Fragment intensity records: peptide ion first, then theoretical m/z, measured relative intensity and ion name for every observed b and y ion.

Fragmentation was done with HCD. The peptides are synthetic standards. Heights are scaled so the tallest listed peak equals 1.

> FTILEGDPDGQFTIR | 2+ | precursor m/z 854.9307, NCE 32
```text
933.48 / 1.00 "y8"
1105.53 / 0.34 "y10"
721.40 / 0.30 "y6"
1234.57 / 0.29 "y11"
249.12 / 0.18 "b2"
1347.65 / 0.16 "y12"
362.21 / 0.11 "b3"
1048.51 / 0.07 "y9"
175.12 / 0.06 "y1"
536.32 / 0.05 "y4"
389.25 / 0.04 "y3"
467.24 / 0.04 "y8^2"
475.29 / 0.04 "b4"
836.43 / 0.03 "y7"
1460.74 / 0.03 "y13"
288.20 / 0.02 "y2"
604.33 / 0.01 "b5"
664.38 / 0.01 "y5"
776.38 / 0.01 "b7"
```

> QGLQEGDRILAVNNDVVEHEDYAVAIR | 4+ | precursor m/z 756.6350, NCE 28
```text
866.44 / 1.00 "y23^3"
823.42 / 0.94 "y22^3"
872.42 / 0.94 "y15^2"
537.27 / 0.75 "y9^2"
936.48 / 0.75 "y8"
957.47 / 0.75 "y17^2"
909.12 / 0.69 "y24^3"
1073.54 / 0.69 "y9"
299.17 / 0.62 "b3"
807.44 / 0.62 "y7"
1202.58 / 0.62 "y10"
692.41 / 0.50 "y6"
965.82 / 0.50 "y26^3"
651.33 / 0.44 "y11^2"
700.86 / 0.44 "y12^2"
815.40 / 0.44 "y14^2"
921.95 / 0.44 "y16^2"
601.79 / 0.38 "y10^2"
758.38 / 0.38 "y13^2"
1301.65 / 0.38 "y11"
804.42 / 0.31 "y21^3"
946.82 / 0.31 "y25^3"
175.12 / 0.25 "y1"
359.24 / 0.25 "y3"
529.35 / 0.25 "y5"
1014.01 / 0.25 "y18^2"
186.09 / 0.19 "b2"
458.31 / 0.19 "y4"
766.07 / 0.12 "y20^3"
812.41 / 0.12 "b15^2"
442.71 / 0.06 "b8^2"
499.26 / 0.06 "b9^2"
591.32 / 0.06 "b11^2"
1400.72 / 0.06 "y12"
```

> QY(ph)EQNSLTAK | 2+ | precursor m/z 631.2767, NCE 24
```text
319.20 / 1.00 "y3"
633.36 / 0.84 "y6"
519.31 / 0.67 "y5"
890.46 / 0.55 "y8"
218.15 / 0.54 "y2"
761.42 / 0.43 "y7"
432.28 / 0.37 "y4"
501.14 / 0.37 "b3"
147.11 / 0.29 "y1"
372.10 / 0.29 "b2"
1133.49 / 0.16 "y9"
629.20 / 0.06 "b4"
943.36 / 0.05 "b7"
743.24 / 0.04 "b5"
830.27 / 0.04 "b6"
1115.44 / 0.04 "b9"
1044.40 / 0.02 "b8"
567.25 / 0.01 "y9^2"
```

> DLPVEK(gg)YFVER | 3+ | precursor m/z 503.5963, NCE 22
```text
640.84 / 1.00 "y9^2"
229.12 / 0.13 "b2"
403.23 / 0.06 "y3"
550.30 / 0.06 "y4"
592.31 / 0.03 "y8^2"
713.36 / 0.03 "y5"
275.65 / 0.02 "y4^2"
304.16 / 0.02 "y2"
478.25 / 0.02 "y6^2"
542.77 / 0.02 "y7^2"
1084.54 / 0.02 "y7"
326.17 / 0.01 "b3"
```

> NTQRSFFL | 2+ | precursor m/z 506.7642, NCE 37
```text
734.36 / 1.00 "b6"
132.10 / 0.71 "y1"
797.43 / 0.63 "y6"
279.17 / 0.55 "y2"
587.29 / 0.51 "b5"
881.43 / 0.28 "b7"
669.37 / 0.27 "y5"
500.26 / 0.24 "b4"
898.48 / 0.22 "y7"
216.10 / 0.13 "b2"
```

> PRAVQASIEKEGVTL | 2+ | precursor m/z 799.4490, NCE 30
```text
683.38 / 1.00 "b13^2"
952.52 / 0.59 "b9"
633.84 / 0.50 "b12^2"
605.33 / 0.46 "b11^2"
733.90 / 0.40 "b14^2"
823.48 / 0.34 "b8"
1080.62 / 0.24 "b10"
233.15 / 0.16 "y2"
552.33 / 0.15 "b5"
623.36 / 0.14 "b6"
710.39 / 0.12 "b7"
424.27 / 0.09 "b4"
646.38 / 0.09 "y6"
1209.66 / 0.09 "b11"
254.16 / 0.08 "b2"
540.81 / 0.08 "b10^2"
775.42 / 0.06 "y7"
1266.68 / 0.04 "b12"
1365.75 / 0.04 "b13"
518.28 / 0.03 "y5"
```

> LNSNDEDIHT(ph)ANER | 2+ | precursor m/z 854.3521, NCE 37
```text
489.24 / 1.00 "y4"
228.13 / 0.69 "b2"
418.20 / 0.50 "y3"
175.12 / 0.45 "y1"
304.16 / 0.21 "y2"
807.31 / 0.19 "y6"
920.40 / 0.19 "y7"
740.79 / 0.18 "y12^2"
1164.47 / 0.17 "y9"
315.17 / 0.16 "b3"
1035.43 / 0.11 "y8"
697.27 / 0.09 "y11^2"
```

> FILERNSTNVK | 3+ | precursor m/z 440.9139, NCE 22
```text
530.79 / 1.00 "y9^2"
587.33 / 0.13 "y10^2"
261.16 / 0.10 "b2"
474.25 / 0.07 "y8^2"
147.11 / 0.01 "y1"
409.73 / 0.01 "y7^2"
```